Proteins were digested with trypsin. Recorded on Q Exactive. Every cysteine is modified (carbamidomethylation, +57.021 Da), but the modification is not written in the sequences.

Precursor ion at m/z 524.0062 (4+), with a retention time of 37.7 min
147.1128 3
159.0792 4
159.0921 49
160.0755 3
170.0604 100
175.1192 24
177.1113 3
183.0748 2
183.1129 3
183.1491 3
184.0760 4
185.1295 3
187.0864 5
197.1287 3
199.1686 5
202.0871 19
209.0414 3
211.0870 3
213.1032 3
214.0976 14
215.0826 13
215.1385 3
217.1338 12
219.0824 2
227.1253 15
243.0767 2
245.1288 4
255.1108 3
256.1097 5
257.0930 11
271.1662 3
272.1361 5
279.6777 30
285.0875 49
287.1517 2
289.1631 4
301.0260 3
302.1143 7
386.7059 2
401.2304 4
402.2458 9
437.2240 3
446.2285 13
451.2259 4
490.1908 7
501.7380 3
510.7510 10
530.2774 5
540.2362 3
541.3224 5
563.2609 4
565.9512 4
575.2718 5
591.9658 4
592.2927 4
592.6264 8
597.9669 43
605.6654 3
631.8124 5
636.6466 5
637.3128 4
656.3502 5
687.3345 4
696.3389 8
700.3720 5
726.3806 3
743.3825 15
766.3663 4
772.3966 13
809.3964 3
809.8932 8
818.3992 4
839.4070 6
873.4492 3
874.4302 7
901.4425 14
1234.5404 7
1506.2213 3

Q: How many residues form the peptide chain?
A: The peptide is 16 residues long.

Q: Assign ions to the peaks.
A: y1 (175.1192) | y2 (289.1631) | y3 (402.2458) | y4++ (279.6777) | y7++ (446.2285) | y8++ (510.7510) | y9++ (575.2718) | y10++ (631.8124) | y11++ (696.3389) | y14+++ (597.9669) | b2 (302.1143) | y2-NH3 (272.1361) | y4-NH3 (541.3224) | y4-NH3++ (271.1662) | y5-NH3 (656.3502) | y6-NH3 (743.3825) | y7-NH3 (874.4302) | y7-H2O++ (437.2240) | y11-H2O++ (687.3345) | y13-NH3++ (839.4070) | int. PFR (401.2304) | int. PFRE (530.2774) | int. PFRELE (772.3966) | immonium W (159.0921)

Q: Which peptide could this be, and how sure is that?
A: WDPFRELEEMSDRLNR
Confidence: firm, 99%

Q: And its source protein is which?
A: Heat shock protein, Hsp20 family (NITMOv2_2089, A0A0K2GC20), residues 6 to 21.

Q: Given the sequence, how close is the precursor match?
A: +7.7 ppm, based on a calculated m/z of 524.0022.

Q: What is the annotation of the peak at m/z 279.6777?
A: m/z 279.6777 is identified as y4++, representing the last 4 residues (RLNR), charge 2+.